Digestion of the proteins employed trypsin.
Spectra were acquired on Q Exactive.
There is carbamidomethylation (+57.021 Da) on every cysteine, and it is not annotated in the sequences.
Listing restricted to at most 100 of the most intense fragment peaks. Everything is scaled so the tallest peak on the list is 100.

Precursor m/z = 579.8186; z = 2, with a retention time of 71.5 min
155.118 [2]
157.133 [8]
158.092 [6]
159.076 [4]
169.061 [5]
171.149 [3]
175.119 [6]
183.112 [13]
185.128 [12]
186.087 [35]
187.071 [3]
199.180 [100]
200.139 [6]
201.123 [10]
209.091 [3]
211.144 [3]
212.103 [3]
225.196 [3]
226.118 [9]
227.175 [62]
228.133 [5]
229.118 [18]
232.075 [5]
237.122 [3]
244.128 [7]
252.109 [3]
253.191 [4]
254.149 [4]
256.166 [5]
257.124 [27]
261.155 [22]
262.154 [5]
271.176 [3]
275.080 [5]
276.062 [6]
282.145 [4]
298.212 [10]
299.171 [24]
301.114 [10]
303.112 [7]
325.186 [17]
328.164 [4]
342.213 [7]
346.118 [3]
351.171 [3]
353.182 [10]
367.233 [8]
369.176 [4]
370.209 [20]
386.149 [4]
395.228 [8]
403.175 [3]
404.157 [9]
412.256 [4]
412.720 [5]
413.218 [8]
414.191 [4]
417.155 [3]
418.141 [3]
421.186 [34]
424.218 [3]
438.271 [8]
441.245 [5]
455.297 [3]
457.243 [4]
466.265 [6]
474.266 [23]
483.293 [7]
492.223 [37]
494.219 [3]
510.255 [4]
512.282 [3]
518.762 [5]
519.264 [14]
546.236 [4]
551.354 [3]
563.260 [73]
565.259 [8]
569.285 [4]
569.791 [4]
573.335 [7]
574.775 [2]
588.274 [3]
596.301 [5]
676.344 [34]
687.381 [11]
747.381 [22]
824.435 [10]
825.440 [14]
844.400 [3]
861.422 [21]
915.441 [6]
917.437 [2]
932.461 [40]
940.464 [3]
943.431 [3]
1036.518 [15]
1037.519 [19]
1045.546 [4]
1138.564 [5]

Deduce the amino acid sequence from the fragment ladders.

For the precursor at m/z 579.8186 in charge state 2+, the neutral mass is 1157.623 Da.

The y ions, taken from the C-terminus, build up from water plus a proton (19.018):
y2 261.155: +242.137 = a gap that fits E + L/I, or K + N (order open)
y3 421.186: +160.031 = C(+57.02)
y4 492.223: +71.037 = A
y5 563.260: +71.037 = A
y6 676.344: +113.084 = L/I
y7 747.381: +71.037 = A
y8 861.422: +114.041 = N
y9 932.461: +71.039 = A
y10 1045.546: +113.085 = L/I
Delta (MH+ - last y): 113.08 = L/I

Here is the b series, read from the N-terminus and starting from a proton (1.007):
b2 227.175: +226.168 = tentatively L/I + L/I
b3 298.212: +71.037 = A
b4 412.256: +114.044 = N
b5 483.293: +71.037 = A

Partial sequence: LLANALAAC[242.137 Da]. L is written for L/I.

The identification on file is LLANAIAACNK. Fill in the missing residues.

242.137: NK, 242.138 by calculation
Peptide mass: 1157.623 Da (calculated).

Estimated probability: 99%
Interpreted peaks:
199.18	a2
563.26	y5
227.18	b2
932.46	y9
492.22	y4
186.09	internal AN
421.19	y3
676.34	y6
257.12	internal ANA
299.17	internal LAN
261.16	y2
747.38	y7
861.42	y8
370.21	internal LANA
185.13	internal LA
298.21	b3
404.16	y3-NH3
395.23	b4-NH3
157.13	internal LA-CO
483.29	b5
244.13	y2-NH3
303.11	internal AAC
158.09	internal AN-CO
466.27	b5-NH3
915.44	y9-NH3
232.08	internal AC
275.08	internal CN
256.17	internal AIA
546.24	y5-NH3
1045.55	y10
412.26	b4
455.30	a5
844.40	y8-NH3
403.18	y3-H2O
346.12	internal ACN
417.16	internal AACN
Looks chimeric with: IDANIATPDHNVPTTR/3 at m/z 578.96, with y1 175.12, b2 229.12, y4 474.27, y5 573.34, y6 687.38, y7 824.44, y9 1036.52